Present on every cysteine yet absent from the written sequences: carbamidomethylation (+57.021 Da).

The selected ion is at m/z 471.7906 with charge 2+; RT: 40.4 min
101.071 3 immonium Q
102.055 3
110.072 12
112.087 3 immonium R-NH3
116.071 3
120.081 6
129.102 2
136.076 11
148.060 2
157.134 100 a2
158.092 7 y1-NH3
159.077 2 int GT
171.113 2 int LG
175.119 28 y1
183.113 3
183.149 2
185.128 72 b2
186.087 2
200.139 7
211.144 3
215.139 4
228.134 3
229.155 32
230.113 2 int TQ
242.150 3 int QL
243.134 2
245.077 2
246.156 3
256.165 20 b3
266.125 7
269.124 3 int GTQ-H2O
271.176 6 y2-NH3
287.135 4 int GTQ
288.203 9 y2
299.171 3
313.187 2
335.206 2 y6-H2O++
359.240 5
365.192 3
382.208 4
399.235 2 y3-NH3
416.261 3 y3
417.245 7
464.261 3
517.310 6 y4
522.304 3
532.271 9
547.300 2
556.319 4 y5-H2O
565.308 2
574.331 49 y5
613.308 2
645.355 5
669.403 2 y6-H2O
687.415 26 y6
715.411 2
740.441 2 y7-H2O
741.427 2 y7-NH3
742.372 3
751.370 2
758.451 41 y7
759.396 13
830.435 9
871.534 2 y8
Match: ALALGTQLR
How sure: 0.99
Mods: none; Calculated monoisotopic mass: 941.5658 Da; Matched intensity: 68%; Cleavages seen: 8 of 8; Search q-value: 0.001; Peptide ends: one end was not made by the enzyme; Order taken from the database: none

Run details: In terms of species, the sample is from Synechococcus elongatus PCC 7942 = FACHB-805. Sample details: strain: PCC 7942; material: isolated thylakoid membranes; genotype: wild type; medium: BG11; treatment: growth light (40 µmol photons m-2 s-1); time: 14 days. Peptides were produced with trypsin as the protease. Mass spectrometer used: Q Exactive.